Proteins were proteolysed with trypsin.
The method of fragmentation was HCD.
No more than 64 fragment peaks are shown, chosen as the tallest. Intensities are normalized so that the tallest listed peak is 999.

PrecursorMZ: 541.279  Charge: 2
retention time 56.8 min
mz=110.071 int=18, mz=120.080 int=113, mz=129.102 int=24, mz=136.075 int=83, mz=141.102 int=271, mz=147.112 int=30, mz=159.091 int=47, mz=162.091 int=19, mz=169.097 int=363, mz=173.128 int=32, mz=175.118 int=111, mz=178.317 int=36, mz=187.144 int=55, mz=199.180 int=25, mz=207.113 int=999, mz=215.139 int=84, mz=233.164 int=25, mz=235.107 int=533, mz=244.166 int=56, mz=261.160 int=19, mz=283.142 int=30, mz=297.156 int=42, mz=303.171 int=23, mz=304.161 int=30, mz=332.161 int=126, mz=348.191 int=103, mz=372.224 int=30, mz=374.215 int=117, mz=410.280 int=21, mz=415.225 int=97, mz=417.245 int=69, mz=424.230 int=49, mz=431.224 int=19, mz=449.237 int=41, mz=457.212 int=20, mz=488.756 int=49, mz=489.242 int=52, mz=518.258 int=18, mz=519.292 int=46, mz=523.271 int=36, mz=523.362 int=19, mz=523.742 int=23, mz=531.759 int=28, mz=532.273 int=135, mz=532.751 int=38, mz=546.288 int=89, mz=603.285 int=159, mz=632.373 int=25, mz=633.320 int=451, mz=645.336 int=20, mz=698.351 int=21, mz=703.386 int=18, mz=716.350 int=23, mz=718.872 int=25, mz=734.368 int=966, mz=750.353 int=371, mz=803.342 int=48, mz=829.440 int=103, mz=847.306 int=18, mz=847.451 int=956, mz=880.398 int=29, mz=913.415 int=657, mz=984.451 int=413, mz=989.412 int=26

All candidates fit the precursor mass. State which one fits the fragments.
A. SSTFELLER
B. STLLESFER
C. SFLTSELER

Option: C; peptide: SFLTSELER.

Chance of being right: 99%
Peak annotations: y1 175.118, y2 304.161, y3 417.245, y4 546.288, y5 633.320, y6 734.368, y7 847.451, y7++ 424.230, b2 235.107, b3 348.191, b4 449.237, y6-H2O 716.350, y7-H2O 829.440, y7-H2O++ 415.225, y8-H2O++ 488.756, b4-H2O 431.224, b5-H2O 518.258, a2 207.113, precursor-H2O++ 532.273, LT-CO internal 187.144, LT internal 215.139, FL-CO internal 233.164, FL internal 261.160, imm F 120.080